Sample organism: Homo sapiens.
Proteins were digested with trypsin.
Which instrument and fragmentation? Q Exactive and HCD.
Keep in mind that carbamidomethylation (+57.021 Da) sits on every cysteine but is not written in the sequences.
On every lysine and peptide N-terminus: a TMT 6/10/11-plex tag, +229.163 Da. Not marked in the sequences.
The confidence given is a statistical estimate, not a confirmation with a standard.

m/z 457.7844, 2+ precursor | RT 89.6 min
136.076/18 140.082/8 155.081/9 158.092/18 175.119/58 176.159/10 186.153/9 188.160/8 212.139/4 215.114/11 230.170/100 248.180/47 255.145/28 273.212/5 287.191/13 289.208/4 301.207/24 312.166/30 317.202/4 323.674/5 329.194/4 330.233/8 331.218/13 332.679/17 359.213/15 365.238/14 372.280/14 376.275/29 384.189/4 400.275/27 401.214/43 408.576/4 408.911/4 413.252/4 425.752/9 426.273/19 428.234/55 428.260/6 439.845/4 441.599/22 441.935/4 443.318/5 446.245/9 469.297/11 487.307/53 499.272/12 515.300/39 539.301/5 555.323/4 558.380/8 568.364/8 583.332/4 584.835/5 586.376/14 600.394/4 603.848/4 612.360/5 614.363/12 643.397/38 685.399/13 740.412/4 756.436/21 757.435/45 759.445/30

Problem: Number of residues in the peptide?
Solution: Residue count: 7.

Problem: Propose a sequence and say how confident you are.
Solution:
* AVSVGPR (99%)

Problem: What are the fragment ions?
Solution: y1-NH3+ at 158.092, y1+ at 175.119, cleaved tag at 230.170, y2-NH3+ at 255.145, a1+ at 273.212, b1+ at 301.207, y3-NH3+ at 312.166, y3+ at 329.194, a2+ at 372.280, b2+ at 400.275, y4+ at 428.260, b3-H2O+ at 469.297, b3+ at 487.307, y5+ at 515.300, a4+ at 558.380, b4-H2O+ at 568.364, b4+ at 586.376, y6+ at 614.363, b5+ at 643.397

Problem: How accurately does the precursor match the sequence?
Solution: The calculated value is m/z 457.7847, and the resulting error is -0.6 ppm.